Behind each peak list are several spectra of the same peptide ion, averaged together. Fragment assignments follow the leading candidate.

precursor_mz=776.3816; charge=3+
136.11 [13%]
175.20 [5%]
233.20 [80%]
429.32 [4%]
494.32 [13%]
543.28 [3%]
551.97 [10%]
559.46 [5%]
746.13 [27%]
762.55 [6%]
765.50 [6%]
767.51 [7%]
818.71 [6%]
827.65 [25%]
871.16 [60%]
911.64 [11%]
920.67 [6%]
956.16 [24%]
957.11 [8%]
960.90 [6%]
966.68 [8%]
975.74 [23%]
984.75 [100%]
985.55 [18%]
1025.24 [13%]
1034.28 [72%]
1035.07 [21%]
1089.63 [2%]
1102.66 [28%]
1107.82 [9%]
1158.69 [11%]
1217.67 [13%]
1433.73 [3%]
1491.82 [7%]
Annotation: 494.32 y4; 765.50 y6; 1102.66 y9; 1217.67 y10; 1433.73 y12; 746.13 y13(2+); 827.65 y14(2+); 871.16 y15(2+); 956.16 y17(2+); 984.75 y18(2+); 1034.28 y19(2+); 1107.82 y20(2+); 818.71 y14-H2O(2+); 975.74 y18-H2O(2+); 1025.24 y19-H2O(2+); 233.20 a2; 559.46 a6; 551.97 y9(2+) or y14(3+); 136.11 Y immonium
Peptide call: LFVGGLSYGTDDHSLRDEFAK
Estimated confidence: 99%
Could also be: nothing close
Mods: none | Formula: C104H155N27O34 | Intensity explained: 81% | Backbone bonds with an ion: 12 of 20

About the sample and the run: The sample was taken from Zea mays. Fragmentation was done with HCD. Expect fragment mass errors of up to 0.5 m/z.